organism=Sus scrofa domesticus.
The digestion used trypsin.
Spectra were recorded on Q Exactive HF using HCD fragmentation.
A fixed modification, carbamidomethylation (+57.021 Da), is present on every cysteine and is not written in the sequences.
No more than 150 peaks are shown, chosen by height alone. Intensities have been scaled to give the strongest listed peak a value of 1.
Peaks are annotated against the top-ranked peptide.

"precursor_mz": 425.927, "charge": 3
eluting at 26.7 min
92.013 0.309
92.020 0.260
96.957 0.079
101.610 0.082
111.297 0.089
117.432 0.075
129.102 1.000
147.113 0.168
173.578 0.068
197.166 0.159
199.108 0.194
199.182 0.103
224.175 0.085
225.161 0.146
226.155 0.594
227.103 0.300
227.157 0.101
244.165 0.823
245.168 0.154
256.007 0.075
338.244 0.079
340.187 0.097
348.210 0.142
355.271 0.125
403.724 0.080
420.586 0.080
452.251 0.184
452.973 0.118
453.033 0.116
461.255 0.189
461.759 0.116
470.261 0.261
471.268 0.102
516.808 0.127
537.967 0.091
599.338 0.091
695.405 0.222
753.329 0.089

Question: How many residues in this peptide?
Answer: The peptide is 11 residues long.

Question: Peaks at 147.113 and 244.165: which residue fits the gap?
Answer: The difference is 97.052, which corresponds to proline (P), residue mass 97.053.

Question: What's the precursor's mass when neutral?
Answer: 1274.759 Da, where the mass equals 3 times (m/z − 1.00728).

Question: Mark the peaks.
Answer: 147.113 y1, 244.165 y2, 470.261 y4, 695.405 y6, 348.210 y6(2+), 461.255 y8(2+), 355.271 b3, 516.808 b9(2+), 129.102 y1-H2O, 226.155 y2-H2O, 452.251 y4-H2O, 403.724 y7-H2O(2+), 224.175 b2-H2O, 225.161 b2-NH3, 338.244 b3-NH3, 340.187 LPE internal, 227.157 y2-H2O 13C, 245.168 y2 13C, 461.759 y8(2+) 13C, 471.268 y4 13C

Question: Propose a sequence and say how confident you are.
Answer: KLLPEPKPEPK, probability 99%

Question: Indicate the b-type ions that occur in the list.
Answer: b3 and b9.

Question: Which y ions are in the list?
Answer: y1, y2, y4, y6 and y8.

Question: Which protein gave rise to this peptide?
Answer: Titin (A0A8D0P1X1), residues 4541 to 4551 (shared; other genes: 18).